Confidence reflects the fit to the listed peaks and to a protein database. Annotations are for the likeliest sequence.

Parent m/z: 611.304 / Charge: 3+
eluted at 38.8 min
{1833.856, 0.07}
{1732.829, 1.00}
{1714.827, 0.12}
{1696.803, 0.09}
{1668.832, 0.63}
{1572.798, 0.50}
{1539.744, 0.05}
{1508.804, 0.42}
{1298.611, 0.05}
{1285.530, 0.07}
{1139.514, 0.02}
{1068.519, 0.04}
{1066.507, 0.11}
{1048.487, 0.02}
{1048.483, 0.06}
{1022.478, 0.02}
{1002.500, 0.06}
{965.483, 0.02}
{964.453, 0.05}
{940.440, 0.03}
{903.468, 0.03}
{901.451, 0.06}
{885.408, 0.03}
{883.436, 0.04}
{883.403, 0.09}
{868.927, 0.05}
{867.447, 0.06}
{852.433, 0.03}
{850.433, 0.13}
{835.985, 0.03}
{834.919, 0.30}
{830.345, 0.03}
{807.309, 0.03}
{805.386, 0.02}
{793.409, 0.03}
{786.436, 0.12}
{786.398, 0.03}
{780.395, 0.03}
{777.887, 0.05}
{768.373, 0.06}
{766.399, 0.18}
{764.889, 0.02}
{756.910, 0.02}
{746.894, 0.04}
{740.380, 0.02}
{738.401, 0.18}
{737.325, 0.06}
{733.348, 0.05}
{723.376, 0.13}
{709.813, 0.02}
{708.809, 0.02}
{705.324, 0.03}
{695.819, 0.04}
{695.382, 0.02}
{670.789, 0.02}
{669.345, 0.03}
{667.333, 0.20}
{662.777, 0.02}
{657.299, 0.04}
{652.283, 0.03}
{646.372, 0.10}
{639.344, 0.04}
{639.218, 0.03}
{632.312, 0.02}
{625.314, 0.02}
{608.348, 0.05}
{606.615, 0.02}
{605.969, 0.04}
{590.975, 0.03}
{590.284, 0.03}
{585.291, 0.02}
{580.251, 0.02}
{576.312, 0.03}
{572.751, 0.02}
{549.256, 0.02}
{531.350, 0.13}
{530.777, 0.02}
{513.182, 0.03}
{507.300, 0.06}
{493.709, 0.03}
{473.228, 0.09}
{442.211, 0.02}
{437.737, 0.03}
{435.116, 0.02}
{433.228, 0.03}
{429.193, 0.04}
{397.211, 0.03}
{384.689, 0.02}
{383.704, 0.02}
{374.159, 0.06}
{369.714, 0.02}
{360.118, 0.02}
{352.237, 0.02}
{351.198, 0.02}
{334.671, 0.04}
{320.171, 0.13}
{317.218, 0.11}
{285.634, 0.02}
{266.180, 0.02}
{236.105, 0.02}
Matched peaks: 317.218 [y3] | 531.350 [y5] | 266.180 [y5++] | 646.372 [y6] | 793.409 [y7] | 397.211 [y7++] | 850.433 [y8] | 1066.507 [y10] | 1572.798 [y15] | 1732.829 [y16] | 473.228 [b4] | 667.333 [b6] | 766.399 [b7] | 383.704 [b7++] | 867.447 [b8] | 786.436 [y8-CH4SO] | 1048.487 [y10-H2O] | 1508.804 [y15-CH4SO] | 1668.832 [y16-CH4SO] | 1714.827 [y16-H2O] | 1022.478 [b10-NH3] | 374.159 [internal C(cam)GR] | 435.116 [internal DGM(ox)D]
Peptide: VC(cam)GRPPVTDGM(ox)DTLGLK
Est. probability: 99%
Formula: C76H130N22O26S2
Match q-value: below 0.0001
Measured neutral mass: 1830.890 Da
Residues whose order the peaks leave open: G3-R4, T13-L14, G15-K17

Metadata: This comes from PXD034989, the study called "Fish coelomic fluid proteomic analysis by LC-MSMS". Protease for the digest: trypsin. For these measurements the instrument was timsTOF Pro.